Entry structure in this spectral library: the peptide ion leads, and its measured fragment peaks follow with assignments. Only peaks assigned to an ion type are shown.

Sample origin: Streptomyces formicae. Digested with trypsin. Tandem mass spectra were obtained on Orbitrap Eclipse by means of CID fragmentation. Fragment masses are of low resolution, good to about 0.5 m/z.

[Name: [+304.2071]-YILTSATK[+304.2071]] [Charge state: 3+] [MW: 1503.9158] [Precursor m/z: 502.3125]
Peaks
[346.7,18] (y4-H2O^2), [389.2,3] (b4-H2O^2), [406.2,3] (y5^2), [432.7,17] (b5-H2O^2), [451.3,20] (y1), [452.3,2] (y1 isotope)
[468.3,35] (b1), [477.2,18] (b6^2), [496.4,100] (parent-H2O^3), [527.8,26] (b7^2), [552.4,34] (y2), [581.3,6] (b2)
[605.4,9] (y3-H2O), [606.3,1] (y3-H2O isotope), [692.4,11] (y4-H2O), [694.5,13] (b3), [695.4,3] (b3 isotope), [795.5,11] (b4)
[796.4,2] (b4 isotope), [882.5,2] (b5)
Confidence in the match: 99%

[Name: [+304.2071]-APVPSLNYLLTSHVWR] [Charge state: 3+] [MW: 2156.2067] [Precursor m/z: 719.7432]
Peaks
[376.3,15] (b1), [460.3,13] (y3), [506.6,13] (y8^2), [572.4,100] (b3), [573.3,41] (b3 isotope), [573.8,79] (b8^2)
[597.4,16] (y4), [684.4,41] (y5), [744.9,29] (y12^2), [785.5,57] (y6), [793.4,11] (y13^2), [869.7,12] (b6)
[898.5,42] (y7), [899.0,13] (b14^2), [983.6,28] (b7), [984.7,16] (b7 isotope), [992.0,13] (b15^2), [1011.6,36] (y8)
[1012.6,27] (y8 isotope), [1174.6,10] (y9), [1175.7,7] (y9 isotope), [1288.6,8] (y10)
Confidence in the match: 99%

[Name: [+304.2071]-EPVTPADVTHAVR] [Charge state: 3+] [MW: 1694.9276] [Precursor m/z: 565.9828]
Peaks
[345.2,5] (y3), [434.3,20] (b1), [435.2,21] (y8^2), [482.2,8] (y4), [483.2,52] (y9^2), [531.3,100] (b2)
[534.3,23] (y10^2), [560.1,23] (parent-H2O^3), [630.4,27] (b3), [731.4,50] (b4), [732.4,27] (b4 isotope), [797.4,5] (y7)
[828.5,5] (b5), [829.4,3] (b5 isotope), [965.6,21] (y9)
Confidence in the match: 99%